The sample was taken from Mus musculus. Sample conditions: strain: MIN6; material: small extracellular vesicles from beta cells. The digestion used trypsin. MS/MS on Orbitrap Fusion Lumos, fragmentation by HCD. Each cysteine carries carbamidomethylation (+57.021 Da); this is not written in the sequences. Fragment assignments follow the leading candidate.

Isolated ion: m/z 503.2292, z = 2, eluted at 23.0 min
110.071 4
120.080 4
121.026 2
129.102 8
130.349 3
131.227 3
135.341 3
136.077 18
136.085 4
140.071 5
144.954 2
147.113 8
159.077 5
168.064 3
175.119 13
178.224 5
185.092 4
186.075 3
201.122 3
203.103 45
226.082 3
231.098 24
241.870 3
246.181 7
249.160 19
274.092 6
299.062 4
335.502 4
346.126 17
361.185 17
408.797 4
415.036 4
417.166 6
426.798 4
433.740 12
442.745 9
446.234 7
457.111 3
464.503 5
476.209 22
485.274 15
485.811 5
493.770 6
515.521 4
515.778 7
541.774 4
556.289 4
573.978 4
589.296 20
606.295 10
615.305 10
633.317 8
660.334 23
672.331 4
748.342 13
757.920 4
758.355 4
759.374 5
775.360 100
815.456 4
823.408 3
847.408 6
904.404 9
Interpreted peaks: 175.12 -> y1, 361.19 -> y3, 476.21 -> y4, 589.30 -> y5, 660.33 -> y6, 775.36 -> y7, 904.40 -> y8, 231.10 -> b2, 346.13 -> b3, 417.17 -> b4, 203.10 -> a2
Interpretation: TEDAIDGER
Confidence in the match: 99%
Modified residues: none | Calculated mass: 1004.4411 Da | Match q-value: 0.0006 | From protein: Complement C3 (C3, Q2UVX4) | Measured neutral mass: 1004.444 Da | Specificity: one end was not made by the enzyme